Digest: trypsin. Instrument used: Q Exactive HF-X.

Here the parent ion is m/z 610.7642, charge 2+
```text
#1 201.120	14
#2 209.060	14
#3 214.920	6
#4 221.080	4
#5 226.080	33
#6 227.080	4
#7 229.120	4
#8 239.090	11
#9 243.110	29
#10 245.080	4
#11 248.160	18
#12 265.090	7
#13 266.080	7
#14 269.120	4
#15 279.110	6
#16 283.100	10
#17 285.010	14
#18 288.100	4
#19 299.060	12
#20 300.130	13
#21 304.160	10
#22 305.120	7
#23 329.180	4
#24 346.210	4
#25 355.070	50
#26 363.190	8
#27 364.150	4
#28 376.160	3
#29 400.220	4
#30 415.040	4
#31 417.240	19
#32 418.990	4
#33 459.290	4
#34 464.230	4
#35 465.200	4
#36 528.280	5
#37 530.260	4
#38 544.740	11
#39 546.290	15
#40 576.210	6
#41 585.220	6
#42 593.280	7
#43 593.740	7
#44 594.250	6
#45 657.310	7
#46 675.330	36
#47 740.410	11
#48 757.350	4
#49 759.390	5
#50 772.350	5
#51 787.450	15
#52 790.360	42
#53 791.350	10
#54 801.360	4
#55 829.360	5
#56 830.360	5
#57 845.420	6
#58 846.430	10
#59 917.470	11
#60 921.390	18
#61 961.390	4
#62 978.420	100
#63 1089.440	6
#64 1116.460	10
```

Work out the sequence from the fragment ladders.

The precursor has m/z 610.7642 and charge 2+, which gives a neutral mass of 1219.514 Da.

Reading the y ions from the C-terminus, with water plus a proton (19.018) as the start:
y2 304.160: +285.142 = a gap that fits E + R, or V + W (order open)
y3 417.240: +113.080 = L/I
y4 546.290: +129.050 = E
y5 675.330: +129.040 = E
y6 790.360: +115.030 = D
y7 921.390: +131.030 = M
y8 978.420: +57.030 = G
From the end of the y ladder to the whole peptide (MH+): 242.10 = a gap that fits N + Q (order open)

From the N-terminus, the b series, with one proton (1.007) as its origin:
b2 243.110: +242.103 = a gap that fits N + Q (order open)
b3 300.130: +57.020 = G

Putting the steps together: <gap 242.103>GMDEEL<gap 285.142>. This is not a full sequence. L is written for L/I.

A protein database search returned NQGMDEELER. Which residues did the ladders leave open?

- NQ: calculated 242.102, observed 242.103
- ER: calculated 285.144, observed 285.142
Whole peptide: calculated 1219.514 Da, measured 1219.514.

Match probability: 0.99
Fragment ions:
978.420	y8
790.360	y6
675.330	y5
226.080	b2-NH3
243.110	b2
417.240	y3
921.390	y7
546.290	y4
300.130	b3
544.740	y9-H2O++
304.160	y2
283.100	b3-NH3
657.310	y5-H2O
1089.440	y9-NH3
772.350	y6-H2O
528.280	y4-H2O
400.220	y3-NH3
961.390	y8-NH3